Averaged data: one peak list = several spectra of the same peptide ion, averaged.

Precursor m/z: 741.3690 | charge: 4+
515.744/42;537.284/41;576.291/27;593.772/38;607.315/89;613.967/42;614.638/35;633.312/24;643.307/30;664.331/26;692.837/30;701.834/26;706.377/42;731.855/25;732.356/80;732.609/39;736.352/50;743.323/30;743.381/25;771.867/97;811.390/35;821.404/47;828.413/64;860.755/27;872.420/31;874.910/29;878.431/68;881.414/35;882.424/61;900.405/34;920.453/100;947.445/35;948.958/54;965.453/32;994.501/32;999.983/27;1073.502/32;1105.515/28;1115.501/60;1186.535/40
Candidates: {"VSHPSVVDGSTGPSIASVVASQDWHEVSK": "very strong, 99%"}
Modified residues: none | Elemental formula: C128H200N36O45 | Calculated mass: 2961.4468 Da | Matched intensity: 59%
Labelled peaks: y17²⁺ (920.453); y14²⁺ (771.867); b6 (607.315); b9 (878.431); y15²⁺ (828.413); y9 (1115.501); y18²⁺ (948.958); y13²⁺ (736.352); b8 (821.404); b7 (706.377); y17³⁺ (613.967); y10 (1186.535); y10²⁺ (593.772); b10-H2O (947.445); y7 (900.405); b10 (965.453); y12²⁺ (692.837); y11²⁺ (643.307); b12-H2O (1105.515); b15-H2O²⁺ (701.834)

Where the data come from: Organism(s): Zea mays. Fragmentation was done with CID.